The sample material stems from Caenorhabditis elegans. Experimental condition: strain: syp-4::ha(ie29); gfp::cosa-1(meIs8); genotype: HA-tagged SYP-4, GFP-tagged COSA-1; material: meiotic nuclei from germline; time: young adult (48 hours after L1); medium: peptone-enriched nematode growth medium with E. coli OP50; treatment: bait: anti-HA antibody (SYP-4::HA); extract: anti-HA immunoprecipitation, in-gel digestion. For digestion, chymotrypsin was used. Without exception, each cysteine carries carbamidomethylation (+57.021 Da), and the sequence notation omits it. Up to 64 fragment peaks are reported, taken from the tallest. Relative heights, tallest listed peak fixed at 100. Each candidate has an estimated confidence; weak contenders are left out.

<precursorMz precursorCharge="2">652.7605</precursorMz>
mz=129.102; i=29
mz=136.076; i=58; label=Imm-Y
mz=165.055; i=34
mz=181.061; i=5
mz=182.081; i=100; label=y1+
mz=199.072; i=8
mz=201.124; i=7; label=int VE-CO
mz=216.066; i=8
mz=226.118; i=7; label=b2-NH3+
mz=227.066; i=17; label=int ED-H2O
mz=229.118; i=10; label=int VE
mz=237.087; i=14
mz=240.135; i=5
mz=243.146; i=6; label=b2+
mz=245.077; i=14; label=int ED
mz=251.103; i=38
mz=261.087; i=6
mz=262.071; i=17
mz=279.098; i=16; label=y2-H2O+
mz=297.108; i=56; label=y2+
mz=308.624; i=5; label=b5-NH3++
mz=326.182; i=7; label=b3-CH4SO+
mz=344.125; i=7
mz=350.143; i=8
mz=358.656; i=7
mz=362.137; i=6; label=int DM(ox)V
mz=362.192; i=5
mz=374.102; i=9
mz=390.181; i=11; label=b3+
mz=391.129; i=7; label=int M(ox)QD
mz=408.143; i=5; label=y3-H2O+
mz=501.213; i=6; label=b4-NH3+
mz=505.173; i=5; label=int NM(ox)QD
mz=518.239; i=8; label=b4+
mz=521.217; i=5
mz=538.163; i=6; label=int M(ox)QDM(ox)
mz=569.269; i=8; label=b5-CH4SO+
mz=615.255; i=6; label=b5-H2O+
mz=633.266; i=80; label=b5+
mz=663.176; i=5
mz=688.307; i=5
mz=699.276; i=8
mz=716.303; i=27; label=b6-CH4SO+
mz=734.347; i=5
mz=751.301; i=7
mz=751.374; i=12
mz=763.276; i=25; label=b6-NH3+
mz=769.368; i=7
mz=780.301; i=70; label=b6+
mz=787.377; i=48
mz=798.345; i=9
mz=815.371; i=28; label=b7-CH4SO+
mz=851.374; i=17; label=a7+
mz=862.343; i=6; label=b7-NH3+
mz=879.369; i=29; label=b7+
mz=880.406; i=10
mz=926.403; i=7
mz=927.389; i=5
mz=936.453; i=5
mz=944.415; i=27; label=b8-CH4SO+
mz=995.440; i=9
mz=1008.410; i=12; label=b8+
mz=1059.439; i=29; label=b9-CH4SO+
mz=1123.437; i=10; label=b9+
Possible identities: {"KNM(ox)QDM(ox)VEDY": 0.99}
Mods: oxidation on M3 and oxidation on M6; Calculated monoisotopic mass: 1303.5061 Da; Precursor mass error: +0.3 ppm; Bonds covered: 8 of 9; Protein's organism: Homo sapiens; Precursor neutral mass: 1303.506 Da; Order not fixed by the main ion series: K1-N2